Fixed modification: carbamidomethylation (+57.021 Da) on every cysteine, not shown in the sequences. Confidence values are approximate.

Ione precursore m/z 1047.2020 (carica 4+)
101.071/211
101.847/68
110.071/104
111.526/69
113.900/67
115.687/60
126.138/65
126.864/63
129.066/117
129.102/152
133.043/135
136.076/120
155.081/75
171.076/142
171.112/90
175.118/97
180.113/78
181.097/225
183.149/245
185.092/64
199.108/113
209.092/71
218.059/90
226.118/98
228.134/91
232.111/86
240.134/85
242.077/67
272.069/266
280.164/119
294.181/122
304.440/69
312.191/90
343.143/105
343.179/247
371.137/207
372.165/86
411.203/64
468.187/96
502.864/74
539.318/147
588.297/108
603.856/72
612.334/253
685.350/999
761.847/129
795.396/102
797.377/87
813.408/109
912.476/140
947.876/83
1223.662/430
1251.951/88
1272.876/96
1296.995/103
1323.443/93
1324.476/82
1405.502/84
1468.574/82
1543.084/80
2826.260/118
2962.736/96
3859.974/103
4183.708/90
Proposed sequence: (-17.03)-QCVPLSFHCDGTNDCQDGSDEIGCVQPTIVQPPETNK
Confidence: 60%
Alternatives: other (prob. 40%)
Neutral mass: 4184.779 Da
Fragment assignments:
101.071/211 <immonium Q>
101.847/68 <?>
110.071/104 <immonium H>
111.526/69 <?>
113.900/67 <?>
115.687/60 <?>
126.138/65 <?>
126.864/63 <?>
129.066/117 <?>
129.102/152 <y1-H2O>
133.043/135 <immonium C(cam)>
136.076/120 <?>
155.081/75 <?>
171.076/142 <?>
171.112/90 <?>
175.118/97 <?>
180.113/78 <?>
181.097/225 <?>
183.149/245 <?>
185.092/64 <?>
199.108/113 <?>
209.092/71 <?>
218.059/90 <?>
226.118/98 <?>
228.134/91 <?>
232.111/86 <?>
240.134/85 <?>
242.077/67 <?>
272.069/266 <b2>
280.164/119 <?>
294.181/122 <int(PTI-H2O)>
304.440/69 <?>
312.191/90 <int(PTI)>
343.143/105 <a3>
343.179/247 <y6^2>
371.137/207 <b3>
372.165/86 <int(SFH)>
411.203/64 <?>
468.187/96 <b4>
502.864/74 <?>
539.318/147 <int(PTIVQ)>
588.297/108 <y5>
603.856/72 <?>
612.334/253 <y11^2>
685.350/999 <y6>
761.847/129 <?>
795.396/102 <y7-H2O>
797.377/87 <?>
813.408/109 <y7>
912.476/140 <y8>
947.876/83 <?>
1223.662/430 <y11>
1251.951/88 <?>
1272.876/96 <?>
1296.995/103 <?>
1323.443/93 <?>
1324.476/82 <?>
1405.502/84 <?>
1468.574/82 <?>
1543.084/80 <?>
2826.260/118 <?>
2962.736/96 <?>
3859.974/103 <?>
4183.708/90 <?>

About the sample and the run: The sample material stems from Brugia malayi. Sample conditions: material: whole worms; time: adult male; treatment: PNGase F deglycosylation in 18O water; extract: total tryptic peptides (no enrichment). Digest: trypsin. Analysis was carried out on Q Exactive.